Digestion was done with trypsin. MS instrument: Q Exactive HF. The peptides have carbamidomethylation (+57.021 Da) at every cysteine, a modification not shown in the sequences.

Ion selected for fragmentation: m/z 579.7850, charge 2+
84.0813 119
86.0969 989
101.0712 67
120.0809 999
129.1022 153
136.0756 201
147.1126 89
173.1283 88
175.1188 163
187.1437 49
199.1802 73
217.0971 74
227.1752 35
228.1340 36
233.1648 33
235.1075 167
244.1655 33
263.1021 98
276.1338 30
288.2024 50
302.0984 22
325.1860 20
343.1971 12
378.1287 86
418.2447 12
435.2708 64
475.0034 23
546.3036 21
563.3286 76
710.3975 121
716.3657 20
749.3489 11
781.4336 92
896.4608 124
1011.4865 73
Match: FDDAFQFIR 99%
Mods: none | Elemental formula: C55H75N13O15 | Theoretical neutral mass: 1157.5506 Da | Mass error: +4.2 ppm | Share of listed intensity explained: 75% | Cleavages seen: 8 of 8 | Precursor neutral mass: 1157.555 Da | Order not shown by the fragments: none
Peak assignments: 86.10 -> imm. L/I | 101.07 -> imm. Q | 120.08 -> imm. F | 175.12 -> y1+ | 235.11 -> a2+ | 263.10 -> b2+ | 276.13 -> internal FQ | 288.20 -> y2+ | 302.10 -> internal DDA | 378.13 -> b3+ | 418.24 -> y3-NH3+ | 435.27 -> y3+ | 546.30 -> y4-NH3+ | 563.33 -> y4+ | 710.40 -> y5+ | 781.43 -> y6+ | 896.46 -> y7+ | 1011.49 -> y8+